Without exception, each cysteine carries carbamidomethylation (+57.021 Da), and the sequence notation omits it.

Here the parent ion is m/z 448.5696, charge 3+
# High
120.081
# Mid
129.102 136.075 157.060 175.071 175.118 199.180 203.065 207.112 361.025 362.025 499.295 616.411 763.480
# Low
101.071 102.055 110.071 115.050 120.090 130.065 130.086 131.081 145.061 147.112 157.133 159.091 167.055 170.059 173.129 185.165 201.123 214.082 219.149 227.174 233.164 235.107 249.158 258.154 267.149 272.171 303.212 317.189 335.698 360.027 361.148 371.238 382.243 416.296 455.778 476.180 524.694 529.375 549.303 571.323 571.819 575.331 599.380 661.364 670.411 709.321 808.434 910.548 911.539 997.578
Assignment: SDGSSFFSLLKR, 99%
Elemental formula: C60H94N16O19 | Calculated monoisotopic mass: 1342.6881 Da | Share of listed intensity explained: 53% | Backbone bonds with an ion: 9 of 11 | Protein match: Ebony (100679908, A0A7M7GEG5) | Residues: 18-29 | Neutral mass: 1342.687 Da | Stretches of unproven order: S1-D2, G3-S4
Labelled peaks: 120.081: imm F; 145.061: internal-GS; 173.129: internal-SL-CO; 175.071: a2; 175.118: y1; 199.180: internal-LL-CO; 201.123: internal-SL; 203.065: b2; 207.112: internal-SF-CO; 227.174: internal-LL; 235.107: internal-SF; 303.212: y2; 382.243: y6++; 416.296: y3; 455.778: y7++; 499.295: y8++; 529.375: y4; 571.323: y10++; 571.819: y10++ iso1; 599.380: y5-NH3; 616.411: y5; 763.480: y6; 910.548: y7; 997.578: y8

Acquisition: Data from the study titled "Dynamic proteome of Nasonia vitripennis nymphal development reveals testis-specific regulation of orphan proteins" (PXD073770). The sample comes from Nasonia vitripennis. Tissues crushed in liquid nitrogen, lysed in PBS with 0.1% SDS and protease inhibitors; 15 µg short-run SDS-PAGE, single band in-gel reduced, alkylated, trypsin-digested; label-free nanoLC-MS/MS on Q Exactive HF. Proteins were proteolysed with trypsin. What were the spectra measured on? Q Exactive HF.